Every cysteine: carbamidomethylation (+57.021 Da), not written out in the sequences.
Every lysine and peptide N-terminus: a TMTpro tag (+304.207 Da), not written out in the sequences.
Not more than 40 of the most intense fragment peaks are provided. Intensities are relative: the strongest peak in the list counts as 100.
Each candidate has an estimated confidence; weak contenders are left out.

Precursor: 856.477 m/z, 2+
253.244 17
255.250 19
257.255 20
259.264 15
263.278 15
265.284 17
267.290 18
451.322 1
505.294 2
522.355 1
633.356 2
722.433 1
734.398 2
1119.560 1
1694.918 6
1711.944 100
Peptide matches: {"AEQTQQEAAK": "fairly high"}
Modified residues: only the fixed ones | Elemental formula: C60[13C]14H124N16[15N]4O25 | Backbone bonds with an ion: 7 of 9 | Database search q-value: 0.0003 | Observed mass: 1710.939 Da | Order not shown by the fragments: A1-E2
Peak assignments:
mz,ion
451.322,y1
505.294,b2
522.355,y2
633.356,b3
722.433,y4
734.398,b4
1119.560,b7
1711.944,prec

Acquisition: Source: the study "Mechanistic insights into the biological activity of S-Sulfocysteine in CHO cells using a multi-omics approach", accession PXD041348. The sample material stems from Cricetulus griseus. Recorded for this sample: run type: fraction series; strain: CHO-K1 GS; material: cells; extract: tryptic peptides, high pH reversed-phase fraction; fraction: fraction 1. Digestion enzyme: trypsin. The instrument used was timsTOF Pro.